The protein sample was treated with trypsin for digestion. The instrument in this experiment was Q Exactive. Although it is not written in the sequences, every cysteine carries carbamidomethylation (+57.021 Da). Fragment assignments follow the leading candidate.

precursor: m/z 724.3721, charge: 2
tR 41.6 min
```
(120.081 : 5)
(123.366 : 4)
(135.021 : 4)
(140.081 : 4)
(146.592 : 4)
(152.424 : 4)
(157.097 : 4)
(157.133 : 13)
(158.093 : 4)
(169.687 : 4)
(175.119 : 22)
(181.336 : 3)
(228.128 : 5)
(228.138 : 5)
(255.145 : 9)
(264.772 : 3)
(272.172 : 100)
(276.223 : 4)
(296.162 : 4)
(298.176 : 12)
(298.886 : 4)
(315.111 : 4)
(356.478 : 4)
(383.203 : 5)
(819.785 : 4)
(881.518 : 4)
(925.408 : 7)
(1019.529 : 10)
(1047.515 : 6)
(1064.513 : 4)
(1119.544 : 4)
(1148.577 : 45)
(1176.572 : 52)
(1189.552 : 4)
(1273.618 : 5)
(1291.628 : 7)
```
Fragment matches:
- 175.119: y1 +R
- 272.172: y2 +P
- 1119.544: y10
- 1291.628: y12 +AT
- 1176.572: b11
- 1273.618: b12 +P
- 158.093: y1-17
- 255.145: y2-17
- 1148.577: a11
- 296.162: internal PTP
Interpretation: RATTWTSSSPTPR - 25%; something unlisted - 75%
Measured neutral mass: 1446.730 Da